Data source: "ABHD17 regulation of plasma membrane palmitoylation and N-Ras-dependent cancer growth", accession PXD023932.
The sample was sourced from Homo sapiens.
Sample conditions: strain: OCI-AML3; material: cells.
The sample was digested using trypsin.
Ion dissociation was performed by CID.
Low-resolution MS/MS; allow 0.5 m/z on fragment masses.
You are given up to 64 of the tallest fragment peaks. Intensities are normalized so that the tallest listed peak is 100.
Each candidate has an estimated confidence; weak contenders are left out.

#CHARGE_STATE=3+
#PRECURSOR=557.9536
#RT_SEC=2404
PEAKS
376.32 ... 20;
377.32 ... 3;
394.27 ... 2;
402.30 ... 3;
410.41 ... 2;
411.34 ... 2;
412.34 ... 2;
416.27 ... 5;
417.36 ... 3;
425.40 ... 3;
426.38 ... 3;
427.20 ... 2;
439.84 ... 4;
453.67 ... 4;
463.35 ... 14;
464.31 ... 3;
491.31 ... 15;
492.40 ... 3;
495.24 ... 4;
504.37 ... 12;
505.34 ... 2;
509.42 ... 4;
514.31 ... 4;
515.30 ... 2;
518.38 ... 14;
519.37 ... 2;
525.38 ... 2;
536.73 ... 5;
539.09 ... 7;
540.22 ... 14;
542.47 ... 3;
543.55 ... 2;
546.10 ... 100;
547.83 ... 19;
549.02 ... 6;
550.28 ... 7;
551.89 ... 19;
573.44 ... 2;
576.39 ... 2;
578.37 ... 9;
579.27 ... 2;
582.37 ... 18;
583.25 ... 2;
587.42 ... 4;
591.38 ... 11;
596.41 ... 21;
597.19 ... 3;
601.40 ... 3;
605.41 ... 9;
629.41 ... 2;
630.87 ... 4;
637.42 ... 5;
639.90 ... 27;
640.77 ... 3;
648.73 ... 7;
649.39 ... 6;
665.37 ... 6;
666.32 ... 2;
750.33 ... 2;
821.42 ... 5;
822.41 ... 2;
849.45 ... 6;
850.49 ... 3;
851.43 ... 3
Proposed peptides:
1. (+229.16)-SSSSGSVGES(+27.99)SSK(+229.16) (0.35)
2. (+229.16)-SSSSGS(+27.99)VGESSSK(+229.16) (0.30)
3. (+229.16)-SSSSGSVGESS(+27.99)SK(+229.16) (0.05)
The fragments leave the site open.
Measured neutral mass: 1670.839 Da
Assigned peaks, assuming the first: y1 376.32 | y2 463.35 | y4 665.37 | y6 851.43 | y9^2+ 547.83 | y10^2+ 591.38 | b3 491.31 | b4 578.37 | b7 821.42 | b9^2+ 504.37 | b11^2+ 605.41 | y10-18^2+ 582.37 | b11-18^2+ 596.41 | b12-18^2+ 639.90 | y1 isotope 377.32 | y2 isotope 464.31 | b3 isotope 492.40 | b4 isotope 579.27 | y4 isotope 666.32 | b7 isotope 822.41